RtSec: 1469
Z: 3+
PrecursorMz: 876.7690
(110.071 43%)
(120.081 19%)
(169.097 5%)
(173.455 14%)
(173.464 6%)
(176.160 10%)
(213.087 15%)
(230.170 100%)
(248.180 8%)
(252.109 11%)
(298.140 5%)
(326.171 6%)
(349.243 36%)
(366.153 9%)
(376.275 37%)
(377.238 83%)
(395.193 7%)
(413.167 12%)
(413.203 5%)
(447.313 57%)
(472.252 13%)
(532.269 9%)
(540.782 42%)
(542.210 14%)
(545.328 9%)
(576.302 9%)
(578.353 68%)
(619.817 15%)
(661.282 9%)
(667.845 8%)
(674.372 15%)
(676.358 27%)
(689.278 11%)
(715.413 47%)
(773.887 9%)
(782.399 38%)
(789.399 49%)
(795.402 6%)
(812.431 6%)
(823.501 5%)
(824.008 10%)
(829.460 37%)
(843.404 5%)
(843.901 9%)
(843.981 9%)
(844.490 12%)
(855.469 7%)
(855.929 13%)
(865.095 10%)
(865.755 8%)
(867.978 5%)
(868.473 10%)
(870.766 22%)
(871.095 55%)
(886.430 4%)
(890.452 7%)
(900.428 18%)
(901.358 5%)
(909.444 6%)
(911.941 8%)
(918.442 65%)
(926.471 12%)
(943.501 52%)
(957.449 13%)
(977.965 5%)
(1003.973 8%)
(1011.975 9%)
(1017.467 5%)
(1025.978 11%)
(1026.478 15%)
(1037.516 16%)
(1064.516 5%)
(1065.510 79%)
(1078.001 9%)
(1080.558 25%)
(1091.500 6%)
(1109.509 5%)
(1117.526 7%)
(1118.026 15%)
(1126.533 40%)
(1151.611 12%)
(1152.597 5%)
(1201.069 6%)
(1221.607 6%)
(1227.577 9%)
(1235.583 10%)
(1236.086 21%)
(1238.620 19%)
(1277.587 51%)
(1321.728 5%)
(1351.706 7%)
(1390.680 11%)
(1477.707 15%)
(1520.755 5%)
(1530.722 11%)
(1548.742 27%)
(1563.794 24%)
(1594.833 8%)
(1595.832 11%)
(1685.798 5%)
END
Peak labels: 376.28 (y1), 447.31 (y2), 578.35 (y3), 715.41 (y4), 829.46 (y5), 943.50 (y6), 472.25 (y6^2), 1080.56 (y7), 540.78 (y7^2), 576.30 (y8^2), 1238.62 (y9), 619.82 (y9^2), 1351.71 (y10), 676.36 (y10^2), 1563.79 (y12), 782.40 (y12^2), 855.93 (y13^2), 977.97 (y15^2), 1078.00 (y17^2), 1126.53 (y18^2), 377.24 (b1), 545.33 (b3), 674.37 (b4), 789.40 (b5), 918.44 (b6), 1065.51 (b7), 1277.59 (b9), 1390.68 (b10), 1477.71 (b11), 1548.74 (b12), 1685.80 (b13), 843.40 (b13^2), 900.43 (b14^2), 957.45 (b15^2), 1025.98 (b16^2), 1091.50 (b17^2), 812.43 (y5-NH3), 926.47 (y6-NH3), 532.27 (y7-NH3^2), 1221.61 (y9-NH3), 667.85 (y10-NH3^2), 773.89 (y12-NH3^2), 911.94 (y14-NH3^2), 1117.53 (y18-H2O^2), 1530.72 (b12-H2O), 1017.47 (b16-NH3^2), 349.24 (a1), 1037.52 (a7), 1520.76 (a12), 870.77 (parent-H2O^3), 871.10 (parent-NH3^3), 169.10 (internal-PA), 213.09 (internal-PD), 252.11 (internal-HN), 298.14 (internal-PAE), 326.17 (internal-PDL), 366.15 (internal-HNN), 413.17 (internal-PAED), 413.20 (internal-PDLS), 542.21 (internal-PAEDE), 689.28 (internal-PAEDEF), 110.07 (imm(H)), 120.08 (imm(F)), 230.17 (intact tag), 843.90 (b13^2 iso1), 1026.48 (b16^2 iso1), 1118.03 (y18-H2O^2 iso1)
Putative peptide: [TMT6plex]-FPAEDEFPDLSAHNNHMAK[TMT6plex]
Estimated probability: 0.99
Elemental formula: C111[13C]8H176N28[15N]2O35S; Theoretical neutral mass: 2627.2844 Da; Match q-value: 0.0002

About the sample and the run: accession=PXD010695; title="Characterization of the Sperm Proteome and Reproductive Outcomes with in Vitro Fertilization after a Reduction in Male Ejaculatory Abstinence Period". Organism(s): Homo sapiens. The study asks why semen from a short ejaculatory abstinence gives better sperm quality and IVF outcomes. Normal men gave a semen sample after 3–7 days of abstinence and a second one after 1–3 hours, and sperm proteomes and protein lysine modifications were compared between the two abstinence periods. Conditions of this sample: material: sperm from semen; clinical group: normal. Proteins were proteolysed with trypsin. Acquisition: HCD on Orbitrap Fusion.